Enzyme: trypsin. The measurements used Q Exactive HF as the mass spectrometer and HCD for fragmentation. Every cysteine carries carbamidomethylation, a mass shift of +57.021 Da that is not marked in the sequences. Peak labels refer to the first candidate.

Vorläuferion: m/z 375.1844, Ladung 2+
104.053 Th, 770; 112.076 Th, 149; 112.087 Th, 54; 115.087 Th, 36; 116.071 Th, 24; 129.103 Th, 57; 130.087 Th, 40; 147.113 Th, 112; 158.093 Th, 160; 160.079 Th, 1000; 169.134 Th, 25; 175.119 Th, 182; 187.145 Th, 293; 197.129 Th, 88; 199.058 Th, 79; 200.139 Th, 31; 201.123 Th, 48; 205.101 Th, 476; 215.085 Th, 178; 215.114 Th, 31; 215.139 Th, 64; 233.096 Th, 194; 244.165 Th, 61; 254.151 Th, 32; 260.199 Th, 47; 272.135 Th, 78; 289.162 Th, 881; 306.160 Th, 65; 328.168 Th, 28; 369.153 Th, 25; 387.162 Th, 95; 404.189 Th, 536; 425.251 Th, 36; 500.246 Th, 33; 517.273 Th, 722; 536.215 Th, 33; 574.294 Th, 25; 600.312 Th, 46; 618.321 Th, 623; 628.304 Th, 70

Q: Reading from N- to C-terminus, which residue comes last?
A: Arginine, R.

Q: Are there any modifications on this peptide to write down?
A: No, there is none to report.

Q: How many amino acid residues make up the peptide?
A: 7 residues long.

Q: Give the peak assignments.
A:
175.119  y1
289.162  y3
404.189  y4
517.273  y5
618.321  y6
233.096  b2
158.093  y1-NH3
215.114  y2-NH3
272.135  y3-NH3
387.162  y4-NH3
500.246  y5-NH3
600.312  y6-H2O
215.085  b2-H2O
328.168  b3-H2O
205.101  a2
187.145  internal TL-CO
197.129  internal TL-H2O
215.139  internal TL
104.053  imm(M)
112.087  imm(R-NH3)

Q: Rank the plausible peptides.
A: MTLDGGR
Confidence: secure, 99%

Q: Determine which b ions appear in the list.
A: b2.

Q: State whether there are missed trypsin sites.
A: No, none.